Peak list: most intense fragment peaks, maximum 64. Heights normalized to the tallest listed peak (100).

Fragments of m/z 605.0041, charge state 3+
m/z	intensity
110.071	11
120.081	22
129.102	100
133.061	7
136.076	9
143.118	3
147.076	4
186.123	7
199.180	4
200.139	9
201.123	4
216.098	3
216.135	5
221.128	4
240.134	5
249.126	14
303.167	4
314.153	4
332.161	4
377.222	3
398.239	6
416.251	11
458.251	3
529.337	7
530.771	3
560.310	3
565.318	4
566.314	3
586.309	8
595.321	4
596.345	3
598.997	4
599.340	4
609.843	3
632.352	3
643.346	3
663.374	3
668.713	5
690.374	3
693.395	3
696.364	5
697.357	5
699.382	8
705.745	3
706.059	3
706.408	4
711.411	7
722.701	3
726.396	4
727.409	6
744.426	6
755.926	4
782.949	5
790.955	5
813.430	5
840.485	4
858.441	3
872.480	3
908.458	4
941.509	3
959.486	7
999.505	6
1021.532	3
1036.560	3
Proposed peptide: SSKLISQQKAFFAKMV
ID confidence: high
Modified residues: none | Monoisotopic mass: 1811.9968 Da | Precursor error: -3.5 ppm | Explained intensity: 30% | Taxon: Homo sapiens | Stretches of unproven order: S1-K3, S6-Q7, A10-F11, F12-A13, M15-V16
Fragment matches: y2 +MV 249.126; y3 +K 377.222; y5 +FA 595.321; y7 +AF 813.430; y12(2+) 699.382; y13(2+) +L 755.926; b3 +SSK 303.167; b4 +L 416.251; b5 +I 529.337; b7 +SQ 744.426; b8 +Q 872.480; b11(2+) +KAF 609.843; b14(2+) +FAK 782.949; y12-H2O(2+) 690.374; b4-H2O 398.239; b7-NH3 727.409; a2 147.076; prec-H2O(3+) 598.997; prec-NH3(3+) 599.340; imm. F 120.081

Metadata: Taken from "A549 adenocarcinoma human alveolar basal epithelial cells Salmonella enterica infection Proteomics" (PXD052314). Organisms in this study: Escherichia coli and Homo sapiens. Experimental condition: strain: A549; material: cells. These are peptides measured without any protease digest. Mass spectrometer: Orbitrap Exploris 480. Fragmentation method: HCD.